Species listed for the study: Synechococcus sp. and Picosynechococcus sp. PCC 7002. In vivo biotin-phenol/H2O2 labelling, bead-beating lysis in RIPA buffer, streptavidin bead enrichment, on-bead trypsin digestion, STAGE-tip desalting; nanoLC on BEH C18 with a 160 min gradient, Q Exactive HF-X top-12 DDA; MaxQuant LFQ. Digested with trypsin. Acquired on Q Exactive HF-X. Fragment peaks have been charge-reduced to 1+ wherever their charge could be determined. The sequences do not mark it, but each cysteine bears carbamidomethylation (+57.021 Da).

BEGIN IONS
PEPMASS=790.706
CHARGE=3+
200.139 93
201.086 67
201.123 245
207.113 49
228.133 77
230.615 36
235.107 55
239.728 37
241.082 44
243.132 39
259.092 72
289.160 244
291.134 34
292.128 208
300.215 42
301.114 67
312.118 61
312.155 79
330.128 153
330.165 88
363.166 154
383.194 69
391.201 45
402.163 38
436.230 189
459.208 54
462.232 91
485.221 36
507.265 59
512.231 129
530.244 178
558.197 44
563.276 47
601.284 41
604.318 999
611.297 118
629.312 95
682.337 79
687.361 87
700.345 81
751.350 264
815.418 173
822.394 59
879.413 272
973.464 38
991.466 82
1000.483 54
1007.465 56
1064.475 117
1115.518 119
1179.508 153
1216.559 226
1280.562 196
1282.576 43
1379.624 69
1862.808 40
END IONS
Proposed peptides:
  SLEEAVAYQVTN(+0.98)GQGAM(+15.99)PAFGGR | 0.99
Calculated mass: 2369.0958 Da; Source protein: Cytochrome c6 (petJ, O30881); Precursor neutral mass: 2369.096 Da
Annotated peaks: y6 (604.318), y9 (879.413), y7 (751.350), b2 (201.123), y3 (289.160), y13-CH4SO (1216.559), internal YQ (292.128), y13 (1280.562), y4 (436.230), b5 (530.244), y9-CH4SO (815.418), internal AYQ (363.166), internal EEA (330.128), y12 (1179.508), b5-H2O (512.231), y12-CH4SO (1115.518), b6-H2O (611.297), y11 (1064.475), b6 (629.312), internal QV-CO (200.139), internal VAYQ (462.232), b3 (330.165), b9 (991.466), b7 (700.345), b3-H2O (312.155), b7-H2O (682.337), internal QV (228.133), internal EE (259.092), y14 (1379.624), internal EA (201.086), internal N(+0.98)GQ (301.114), internal EEA-H2O (312.118), y5 (507.265), y8 (822.394), y10 (1007.465), internal AY (235.107), b4 (459.208), internal AY-CO (207.113), internal EE-H2O (241.082), internal LE (243.132), internal TN(+0.98)GQ (402.163), b9-H2O (973.464)